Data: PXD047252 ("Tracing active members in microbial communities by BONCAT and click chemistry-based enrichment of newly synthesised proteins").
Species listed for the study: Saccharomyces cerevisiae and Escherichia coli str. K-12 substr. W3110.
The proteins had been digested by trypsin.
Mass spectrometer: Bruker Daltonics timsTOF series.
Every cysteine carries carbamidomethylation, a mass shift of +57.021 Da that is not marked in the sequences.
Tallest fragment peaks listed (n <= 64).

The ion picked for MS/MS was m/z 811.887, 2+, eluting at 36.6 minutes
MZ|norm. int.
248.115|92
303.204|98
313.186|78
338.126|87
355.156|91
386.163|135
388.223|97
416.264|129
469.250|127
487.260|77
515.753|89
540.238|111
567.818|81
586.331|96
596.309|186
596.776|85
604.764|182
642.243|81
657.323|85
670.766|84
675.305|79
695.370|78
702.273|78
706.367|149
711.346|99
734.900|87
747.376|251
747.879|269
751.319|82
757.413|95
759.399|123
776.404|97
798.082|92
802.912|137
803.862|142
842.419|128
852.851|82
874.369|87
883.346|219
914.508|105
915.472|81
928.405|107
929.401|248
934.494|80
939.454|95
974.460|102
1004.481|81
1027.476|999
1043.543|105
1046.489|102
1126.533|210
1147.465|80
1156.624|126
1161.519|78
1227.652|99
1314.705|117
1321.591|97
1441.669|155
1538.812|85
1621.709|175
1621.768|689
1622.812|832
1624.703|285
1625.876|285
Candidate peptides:
1. YGLYVVDEANIETH (0.80)
Assigned peaks:
386.163,y3
596.309,b5
695.370,b6
928.405,y8
939.454,b8
1027.476,y9
1126.533,y10
1441.669,y13-H2O